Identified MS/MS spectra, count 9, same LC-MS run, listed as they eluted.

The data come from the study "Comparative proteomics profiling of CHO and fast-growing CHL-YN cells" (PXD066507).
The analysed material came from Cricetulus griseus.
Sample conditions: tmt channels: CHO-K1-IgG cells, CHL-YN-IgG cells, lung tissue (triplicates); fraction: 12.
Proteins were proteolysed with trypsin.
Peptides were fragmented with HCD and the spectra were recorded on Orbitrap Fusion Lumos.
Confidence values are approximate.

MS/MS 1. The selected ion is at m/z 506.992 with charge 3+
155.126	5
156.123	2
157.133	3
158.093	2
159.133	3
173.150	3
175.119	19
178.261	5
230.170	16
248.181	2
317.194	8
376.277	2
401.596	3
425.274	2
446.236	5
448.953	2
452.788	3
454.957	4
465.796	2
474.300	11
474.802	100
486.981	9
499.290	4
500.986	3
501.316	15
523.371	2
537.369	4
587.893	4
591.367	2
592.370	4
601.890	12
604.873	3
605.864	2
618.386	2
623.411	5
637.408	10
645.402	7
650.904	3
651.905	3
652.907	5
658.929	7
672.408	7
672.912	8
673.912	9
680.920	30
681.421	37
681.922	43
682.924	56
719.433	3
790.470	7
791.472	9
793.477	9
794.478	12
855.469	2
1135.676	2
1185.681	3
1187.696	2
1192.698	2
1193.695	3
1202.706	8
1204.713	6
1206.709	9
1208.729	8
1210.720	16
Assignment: [+229.1629]-K[+229.1629]K[+229.1629]EEAAR
Match confidence: 0.90
Peak annotations: 175.119: y1, 317.194: y3, 446.236: y4, 537.369: b3++, 601.890: b4++, 637.408: b5++, 158.093: y1-NH3, 500.986: prec-H2O+++, 501.316: prec-NH3+++, 230.170: whole tag

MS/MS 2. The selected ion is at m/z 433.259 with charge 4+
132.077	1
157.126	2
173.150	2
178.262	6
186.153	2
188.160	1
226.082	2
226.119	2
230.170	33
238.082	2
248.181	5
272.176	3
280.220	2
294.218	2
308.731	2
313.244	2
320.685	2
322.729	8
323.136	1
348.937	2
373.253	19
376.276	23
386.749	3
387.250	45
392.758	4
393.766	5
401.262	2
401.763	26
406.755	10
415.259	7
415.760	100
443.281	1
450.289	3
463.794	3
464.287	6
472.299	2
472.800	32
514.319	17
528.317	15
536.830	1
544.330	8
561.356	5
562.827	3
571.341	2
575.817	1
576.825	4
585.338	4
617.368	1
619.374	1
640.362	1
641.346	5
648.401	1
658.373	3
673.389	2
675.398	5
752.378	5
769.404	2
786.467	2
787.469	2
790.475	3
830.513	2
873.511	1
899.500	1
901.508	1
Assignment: [+229.1629]-K[+229.1629]GEGPQNQGK[+229.1629]
Match confidence: 0.99
Peak annotations: 376.276: y1, 561.356: y3, 675.398: y4, 294.218: b1++, 322.729: b2++, 387.250: b3++, 830.513: b4, 415.760: b4++, 464.287: b5++, 528.317: b6++, 585.338: b7++, 544.330: y3-NH3, 658.373: y4-NH3, 406.755: b4-H2O++, 576.825: b7-NH3++, 640.362: b8-H2O++, 226.119: int(PQ), 230.170: whole tag

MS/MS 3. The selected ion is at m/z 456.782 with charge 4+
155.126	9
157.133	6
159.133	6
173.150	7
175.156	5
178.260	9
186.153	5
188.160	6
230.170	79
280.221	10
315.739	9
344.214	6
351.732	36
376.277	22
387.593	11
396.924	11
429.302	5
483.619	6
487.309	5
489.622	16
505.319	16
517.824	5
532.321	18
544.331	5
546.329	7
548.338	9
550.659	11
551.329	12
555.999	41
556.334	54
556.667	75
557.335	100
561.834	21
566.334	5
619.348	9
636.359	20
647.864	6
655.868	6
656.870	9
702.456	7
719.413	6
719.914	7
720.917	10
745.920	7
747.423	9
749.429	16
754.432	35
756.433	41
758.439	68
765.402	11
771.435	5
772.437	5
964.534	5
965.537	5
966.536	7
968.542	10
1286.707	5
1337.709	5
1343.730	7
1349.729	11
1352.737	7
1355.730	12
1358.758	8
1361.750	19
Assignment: [+229.1629]-K[+229.1629]DK[+229.1629]EMEK[+229.1629]
Match confidence: 0.99
Protein: Protein CDV3 homolog (H671_4g13415, A0A061I1N4)
Peak annotations: 376.277: y1, 505.319: y2, 636.359: y3, 765.402: y4, 561.834: y5++, 619.348: y6++, 702.456: b2, 351.732: b2++, 396.924: b4+++, 483.619: b6+++, 487.309: y2-H2O, 230.170: whole tag

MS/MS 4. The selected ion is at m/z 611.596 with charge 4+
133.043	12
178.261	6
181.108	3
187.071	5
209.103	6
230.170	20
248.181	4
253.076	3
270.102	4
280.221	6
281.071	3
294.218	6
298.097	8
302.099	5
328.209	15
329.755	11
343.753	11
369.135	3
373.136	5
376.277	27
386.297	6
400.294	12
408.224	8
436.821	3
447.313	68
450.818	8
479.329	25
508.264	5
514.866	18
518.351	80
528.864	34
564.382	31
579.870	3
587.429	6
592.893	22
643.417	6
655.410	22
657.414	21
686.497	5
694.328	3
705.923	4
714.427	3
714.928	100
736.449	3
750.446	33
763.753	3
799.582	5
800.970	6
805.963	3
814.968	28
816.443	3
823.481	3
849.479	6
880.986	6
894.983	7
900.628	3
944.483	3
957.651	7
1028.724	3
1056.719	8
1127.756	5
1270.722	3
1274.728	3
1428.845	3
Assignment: [+229.1629]-K[+229.1629]VLTGVAGEDAEC[+57.0215]HAAK[+229.1629]
Match confidence: 0.99
Peak annotations: 376.277: y1, 447.313: y2, 518.351: y3, 655.410: y4, 328.209: y4++, 408.224: y5++, 944.483: y6, 508.264: y7++, 694.328: y11++, 587.429: b1, 294.218: b1++, 686.497: b2, 343.753: b2++, 799.582: b3, 400.294: b3++, 900.628: b4, 450.818: b4++, 957.651: b5, 479.329: b5++, 1056.719: b6, 528.864: b6++, 1127.756: b7, 564.382: b7++, 592.893: b8++, 657.414: b9++, 1428.845: b10, 714.928: b10++, 750.446: b11++, 814.968: b12++, 894.983: b13++, 705.923: b10-H2O++, 805.963: b12-H2O++, 1028.724: a6, 181.108: int(HA-CO), 187.071: int(GE), 209.103: int(HA), 270.102: int(C[+57.0215]H-CO), 298.097: int(C[+57.0215]H), 302.099: int(GED), 369.135: int(C[+57.0215]HA), 373.136: int(AGED), 133.043: imm C(cam), 230.170: whole tag

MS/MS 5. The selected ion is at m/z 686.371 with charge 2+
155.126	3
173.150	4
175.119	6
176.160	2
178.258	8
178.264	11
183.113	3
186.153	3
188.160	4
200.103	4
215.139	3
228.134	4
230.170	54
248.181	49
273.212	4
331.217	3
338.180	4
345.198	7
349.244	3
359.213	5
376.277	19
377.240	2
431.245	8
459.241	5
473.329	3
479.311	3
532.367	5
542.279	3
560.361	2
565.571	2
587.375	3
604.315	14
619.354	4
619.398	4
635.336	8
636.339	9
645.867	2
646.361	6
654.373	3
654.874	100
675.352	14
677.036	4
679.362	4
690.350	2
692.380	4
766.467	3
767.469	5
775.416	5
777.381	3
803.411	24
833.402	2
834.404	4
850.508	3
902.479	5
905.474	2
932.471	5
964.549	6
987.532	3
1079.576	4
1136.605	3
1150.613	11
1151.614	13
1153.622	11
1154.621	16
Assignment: [+229.1629]-DNM[+15.9949]FSGVK[+229.1629]
Match confidence: 0.90
Protein: Glucose-6-phosphate isomerase (GPI, P50309)
Peak annotations: 376.277: y1, 532.367: y3, 619.398: y4, 766.467: y5, 345.198: b1, 459.241: b2, 542.279: b3-CH4SO, 833.402: b6-CH4SO, 932.471: b7-CH4SO, 431.245: a2, 654.373: prec-CH4SO++, 230.170: whole tag

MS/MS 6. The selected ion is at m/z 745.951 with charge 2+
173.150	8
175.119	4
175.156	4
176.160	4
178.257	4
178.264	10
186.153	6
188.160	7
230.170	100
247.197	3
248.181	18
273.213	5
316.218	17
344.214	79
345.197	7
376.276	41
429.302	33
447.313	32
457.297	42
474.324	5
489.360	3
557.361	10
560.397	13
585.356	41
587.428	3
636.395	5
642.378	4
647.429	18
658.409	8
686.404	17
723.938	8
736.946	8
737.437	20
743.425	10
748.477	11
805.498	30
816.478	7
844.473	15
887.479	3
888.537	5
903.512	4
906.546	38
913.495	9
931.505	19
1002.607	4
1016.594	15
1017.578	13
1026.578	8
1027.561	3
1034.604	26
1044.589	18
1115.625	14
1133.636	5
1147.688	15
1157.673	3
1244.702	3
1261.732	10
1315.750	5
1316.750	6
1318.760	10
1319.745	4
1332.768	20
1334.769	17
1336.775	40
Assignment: [+229.1629]-NIQTGTSLAK[+229.1629]
Match confidence: 0.99
Peak annotations: 376.276: y1, 447.313: y2, 560.397: y3, 647.429: y4, 748.477: y5, 805.498: y6, 906.546: y7, 1034.604: y8, 1147.688: y9, 344.214: b1, 457.297: b2, 585.356: b3, 686.404: b4, 743.425: b5, 844.473: b6, 931.505: b7, 1044.589: b8, 1115.625: b9, 888.537: y7-H2O, 1016.594: y8-H2O, 1017.578: y8-NH3, 913.495: b7-H2O, 1026.578: b8-H2O, 1027.561: b8-NH3, 316.218: a1, 429.302: a2, 557.361: a3, 658.409: a4, 816.478: a6, 903.512: a7, 736.946: prec-H2O++, 737.437: prec-NH3++, 230.170: whole tag

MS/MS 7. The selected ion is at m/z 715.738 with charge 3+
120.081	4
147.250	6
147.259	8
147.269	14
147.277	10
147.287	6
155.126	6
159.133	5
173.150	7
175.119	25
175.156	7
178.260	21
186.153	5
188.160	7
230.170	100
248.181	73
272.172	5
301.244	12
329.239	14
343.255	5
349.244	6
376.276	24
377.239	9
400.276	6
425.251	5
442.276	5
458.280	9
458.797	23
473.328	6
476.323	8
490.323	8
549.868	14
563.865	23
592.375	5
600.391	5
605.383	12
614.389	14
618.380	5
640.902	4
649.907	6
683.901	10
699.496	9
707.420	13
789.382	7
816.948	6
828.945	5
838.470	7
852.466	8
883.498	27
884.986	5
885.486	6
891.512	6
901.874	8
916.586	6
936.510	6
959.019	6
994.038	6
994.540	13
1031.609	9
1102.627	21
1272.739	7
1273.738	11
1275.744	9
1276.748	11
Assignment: [+229.1629]-FIQTTANTRPSVSAPAVR
Match confidence: 0.99
Protein: Protein strawberry notch homolog 1 (Sbno1, A0A8C2MLK1)
Peak annotations: 175.119: y1, 442.276: y4, 883.498: y9, 884.986: y17++, 377.239: b1, 490.323: b2, 618.380: b3, 891.512: b6, 816.948: b13++, 852.466: b14++, 936.510: b16++, 425.251: y4-NH3, 349.244: a1, 120.081: imm F, 230.170: whole tag, 885.486: y17++ isotope

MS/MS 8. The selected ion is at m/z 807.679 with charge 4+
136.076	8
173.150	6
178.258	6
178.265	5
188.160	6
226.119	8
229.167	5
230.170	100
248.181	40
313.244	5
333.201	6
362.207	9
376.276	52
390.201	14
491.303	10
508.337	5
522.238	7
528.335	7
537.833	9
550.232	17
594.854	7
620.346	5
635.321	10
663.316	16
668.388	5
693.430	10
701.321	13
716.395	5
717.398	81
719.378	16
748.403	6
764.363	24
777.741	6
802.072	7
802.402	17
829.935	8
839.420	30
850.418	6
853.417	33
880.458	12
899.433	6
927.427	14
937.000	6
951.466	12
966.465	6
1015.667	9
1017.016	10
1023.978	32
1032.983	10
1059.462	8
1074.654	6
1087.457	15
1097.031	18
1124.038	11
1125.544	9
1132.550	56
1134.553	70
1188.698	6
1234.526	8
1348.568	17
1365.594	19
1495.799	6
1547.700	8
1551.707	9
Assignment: [+229.1629]-SSSLDMTPYSTPQMSPATTPANK[+229.1629]K[+229.1629]
Match confidence: 0.90
Protein: GTPase-activating protein and VPS9 domain-containing protein 1 (Gapvd1, A0A8C2QG51)
Peak annotations: 376.276: y1, 1015.667: y5, 508.337: y5++, 693.430: y9++, 719.378: b5, 850.418: b6, 951.466: b7, 136.076: imm Y, 230.170: whole tag

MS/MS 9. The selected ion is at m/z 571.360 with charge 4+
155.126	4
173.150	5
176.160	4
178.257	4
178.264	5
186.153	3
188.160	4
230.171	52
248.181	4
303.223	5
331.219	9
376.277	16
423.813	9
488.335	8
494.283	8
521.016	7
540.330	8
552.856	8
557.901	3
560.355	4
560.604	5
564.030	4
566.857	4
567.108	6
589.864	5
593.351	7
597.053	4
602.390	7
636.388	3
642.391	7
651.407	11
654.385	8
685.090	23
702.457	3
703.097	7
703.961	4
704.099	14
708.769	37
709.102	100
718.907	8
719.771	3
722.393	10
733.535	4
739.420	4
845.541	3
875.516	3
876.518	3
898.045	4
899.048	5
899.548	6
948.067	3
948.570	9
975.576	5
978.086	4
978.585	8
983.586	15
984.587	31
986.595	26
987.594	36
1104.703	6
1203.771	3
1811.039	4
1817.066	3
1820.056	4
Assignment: [+229.1629]-TYVEK[+229.1629]VEELK[+229.1629]K[+229.1629]
Match confidence: 0.99
Peak annotations: 376.277: y1, 733.535: y2, 423.813: y3++, 488.335: y4++, 1104.703: y5, 552.856: y5++, 1203.771: y6, 602.390: y6++, 521.016: y7+++, 845.541: y8++, 564.030: y8+++, 597.053: y9+++, 651.407: y10+++, 331.219: b1, 494.283: b2, 593.351: b3, 722.393: b4, 540.330: b5++, 589.864: b6++, 654.385: b7++, 718.907: b8++, 636.388: b10+++, 303.223: a1, 566.857: prec-H2O++++, 567.108: prec-NH3++++, 230.171: whole tag